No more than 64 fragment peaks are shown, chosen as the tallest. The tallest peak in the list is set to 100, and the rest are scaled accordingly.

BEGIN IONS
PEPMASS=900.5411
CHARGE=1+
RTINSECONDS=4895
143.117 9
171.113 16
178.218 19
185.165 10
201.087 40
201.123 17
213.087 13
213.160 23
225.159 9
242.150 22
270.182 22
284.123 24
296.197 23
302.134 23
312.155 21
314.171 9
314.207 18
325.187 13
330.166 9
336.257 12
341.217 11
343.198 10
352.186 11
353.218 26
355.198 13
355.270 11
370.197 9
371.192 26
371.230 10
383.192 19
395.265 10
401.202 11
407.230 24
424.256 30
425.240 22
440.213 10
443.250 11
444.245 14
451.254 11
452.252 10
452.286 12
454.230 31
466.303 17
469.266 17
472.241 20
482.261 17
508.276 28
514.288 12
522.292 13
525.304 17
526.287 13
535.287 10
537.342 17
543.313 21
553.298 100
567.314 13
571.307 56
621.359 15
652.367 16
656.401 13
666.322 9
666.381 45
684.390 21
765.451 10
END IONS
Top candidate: GLAETVLVV
ID confidence: 0.90
Also possible: GITAEVLVV, 0.10
Another sequence also explains some of the peaks.
Modifications: none; Monoisotopic mass: 899.5328 Da; Precursor error: +1.2 ppm; Explained intensity: 47%; Bonds covered: 6 of 8; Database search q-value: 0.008; Organism: Homo sapiens; Stretches of unproven order: G1-L2
Peaks accounted for for the leading candidate:
143.117 a2
171.113 b2
242.150 b3
284.123 int(AET-H2O)
296.197 int(TVL-H2O)
302.134 int(AET)
312.155 int(ETV-H2O)
314.171 int(LAE)
314.207 int(TVL)
330.166 int(ETV)
343.198 a4
371.192 b4
401.202 int(AETV)
443.250 int(ETVL)
444.245 a5
454.230 b5-H2O
472.241 b5
543.313 a6
553.298 b6-H2O
571.307 b6
656.401 a7
666.381 b7-H2O
684.390 b7
765.451 b8-H2O

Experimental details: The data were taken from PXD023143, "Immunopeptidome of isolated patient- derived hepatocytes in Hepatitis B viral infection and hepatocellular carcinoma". The sample is from Homo sapiens. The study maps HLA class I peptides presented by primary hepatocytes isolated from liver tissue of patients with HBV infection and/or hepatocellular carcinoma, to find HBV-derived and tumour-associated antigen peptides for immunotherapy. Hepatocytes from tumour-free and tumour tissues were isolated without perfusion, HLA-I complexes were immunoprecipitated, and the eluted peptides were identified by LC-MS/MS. Conditions of this sample: extract: HLA-I bound peptides (immunoprecipitation). Protease treatment was omitted before the peptides were measured. Mass spectrometer Orbitrap Fusion Lumos, fragmentation HCD.